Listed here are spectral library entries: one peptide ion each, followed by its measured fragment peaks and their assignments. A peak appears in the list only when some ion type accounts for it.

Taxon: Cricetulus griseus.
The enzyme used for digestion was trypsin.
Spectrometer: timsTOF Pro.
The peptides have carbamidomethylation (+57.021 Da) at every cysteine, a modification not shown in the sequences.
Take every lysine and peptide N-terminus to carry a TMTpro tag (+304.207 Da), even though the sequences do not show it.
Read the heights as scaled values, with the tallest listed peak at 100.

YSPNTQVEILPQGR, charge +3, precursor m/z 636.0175
158.094/20.1 (y1-NH3)
343.171/6.7 (y3-NH3)
457.251/50.4 (y4)
468.277/34.0 (b1)
527.311/12.4 (a2)
537.299/23.7 (b2-H2O)
555.308/100.0 (b2)
570.335/31.2 (y5)
683.418/43.0 (y6)
738.412/6.4 (a4)
766.402/41.5 (b4)
794.451/8.0 (y7-H2O)
812.461/72.8 (y7)
849.441/10.0 (b5-H2O)
867.449/32.3 (b5)
911.530/53.5 (y8)
995.513/7.2 (b6)
Certainty: 99%

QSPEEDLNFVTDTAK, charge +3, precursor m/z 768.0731
120.080/100.0 (immonium F)
451.319/49.1 (y1)
520.303/36.3 (b2)
522.355/31.0 (y2)
623.407/15.5 (y3)
738.430/15.5 (y4)
746.400/28.8 (b4)
839.474/73.2 (y5)
875.448/16.2 (b5)
938.545/22.7 (y6)
990.468/94.8 (b6)
1103.553/17.0 (b7)
1217.603/14.1 (b8)
Certainty: 99%

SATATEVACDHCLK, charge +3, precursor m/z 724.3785
110.072/100.0 (immonium H)
451.320/27.6 (y1)
635.365/30.4 (b4)
718.400/19.2 (b5-H2O)
736.415/38.4 (b5)
804.365/15.0 (b12 2+)
837.466/13.2 (a6)
861.490/29.2 (y4)
865.454/69.7 (b6)
964.521/26.6 (b7)
976.521/15.6 (y5)
1035.567/15.1 (b8)
1136.550/20.3 (y6)
1207.584/19.0 (y7)
1310.624/11.3 (b10)
Certainty: 99%

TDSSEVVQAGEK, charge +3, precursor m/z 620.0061
406.264/2.8 (b1)
451.320/16.3 (y1)
521.286/11.7 (b2)
590.309/5.4 (b3-H2O)
608.317/13.2 (b3)
637.383/29.2 (y3)
667.356/5.2 (a4)
677.338/19.3 (b4-H2O)
695.352/19.5 (b4)
708.419/24.8 (y4)
796.399/20.8 (a5)
806.384/7.1 (b5-H2O)
819.451/3.9 (y5-NH3)
824.394/100.0 (b5)
836.478/8.4 (y5)
895.461/6.2 (a6)
923.462/34.7 (b6)
1022.536/8.3 (b7)
Certainty: 99%